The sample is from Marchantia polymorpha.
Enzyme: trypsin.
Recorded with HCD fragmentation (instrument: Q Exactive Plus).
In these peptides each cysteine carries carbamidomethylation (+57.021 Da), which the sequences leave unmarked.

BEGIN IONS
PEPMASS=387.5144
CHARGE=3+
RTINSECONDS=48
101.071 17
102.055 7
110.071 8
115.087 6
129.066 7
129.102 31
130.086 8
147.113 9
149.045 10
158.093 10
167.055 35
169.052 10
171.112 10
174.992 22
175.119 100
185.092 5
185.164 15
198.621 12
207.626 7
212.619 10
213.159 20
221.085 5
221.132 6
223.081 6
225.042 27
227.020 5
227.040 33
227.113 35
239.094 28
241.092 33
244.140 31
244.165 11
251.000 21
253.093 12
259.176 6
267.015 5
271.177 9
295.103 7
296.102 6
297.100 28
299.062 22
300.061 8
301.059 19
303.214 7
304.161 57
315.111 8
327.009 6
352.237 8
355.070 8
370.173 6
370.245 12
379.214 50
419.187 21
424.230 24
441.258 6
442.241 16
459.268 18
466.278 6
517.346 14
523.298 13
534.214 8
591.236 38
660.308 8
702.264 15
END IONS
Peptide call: SRPTQGDDER
Chance of being right: 0.99
Formula: C44H73N17O20; Precursor error: -0.4 ppm; Explained intensity: 36%; Bond coverage: 7 of 9; Residues the ladder does not order: S1-R2, P3-T4
Fragment assignments: 101.071 (immonium Q), 102.055 (immonium E), 158.093 (y1-NH3), 175.119 (y1), 212.619 (b4-H2O(2+)), 227.113 (b2-NH3), 244.140 (b2), 304.161 (y2), 419.187 (y3), 424.230 (b4-H2O), 442.241 (b4), 534.214 (y4), 591.236 (y5), 702.264 (y6-NH3)